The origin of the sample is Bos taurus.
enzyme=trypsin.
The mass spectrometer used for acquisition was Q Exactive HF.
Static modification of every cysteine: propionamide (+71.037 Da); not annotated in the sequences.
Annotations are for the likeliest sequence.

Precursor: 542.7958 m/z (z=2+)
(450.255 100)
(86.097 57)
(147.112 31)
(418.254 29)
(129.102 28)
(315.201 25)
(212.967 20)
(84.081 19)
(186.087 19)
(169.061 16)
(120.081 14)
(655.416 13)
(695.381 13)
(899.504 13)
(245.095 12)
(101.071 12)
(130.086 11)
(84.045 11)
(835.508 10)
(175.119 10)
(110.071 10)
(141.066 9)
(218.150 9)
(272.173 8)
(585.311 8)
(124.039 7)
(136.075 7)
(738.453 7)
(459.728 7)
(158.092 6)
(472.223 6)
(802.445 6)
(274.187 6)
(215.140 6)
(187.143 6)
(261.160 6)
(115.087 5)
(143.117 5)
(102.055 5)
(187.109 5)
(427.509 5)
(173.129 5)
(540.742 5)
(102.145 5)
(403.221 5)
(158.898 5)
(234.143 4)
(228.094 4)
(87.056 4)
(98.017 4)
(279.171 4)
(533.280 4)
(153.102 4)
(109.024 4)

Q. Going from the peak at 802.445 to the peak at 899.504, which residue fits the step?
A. The residue matching the gap of 97.059 is proline (P), residue mass 97.053.

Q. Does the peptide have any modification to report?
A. Yes, record oxidation on M4.

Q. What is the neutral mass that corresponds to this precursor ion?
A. M = (m/z − 1.00728) × 2 = 1083.577 Da.

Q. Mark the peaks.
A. 147.112: y1 | 218.150: y2 | 315.201: y3 | 655.416: y6 | 802.445: y7 | 899.504: y8 | 450.255: y8²⁺ | 186.087: b2 | 129.102: y1-H2O | 130.086: y1-NH3 | 738.453: y7-CH4SO | 835.508: y8-CH4SO | 418.254: y8-CH4SO²⁺ | 169.061: b2-NH3 | 158.092: a2 | 245.095: PM[Oxidation] internal | 472.223: NPM[Oxidation]L internal | 585.311: PM[Oxidation]LNL internal | 84.081: imm K-NH3 | 86.097: imm L/I | 87.056: imm N

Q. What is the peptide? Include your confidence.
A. ANPM[Oxidation]LNLPAK
Chance of being right: 99%
Lower-ranked matches: none found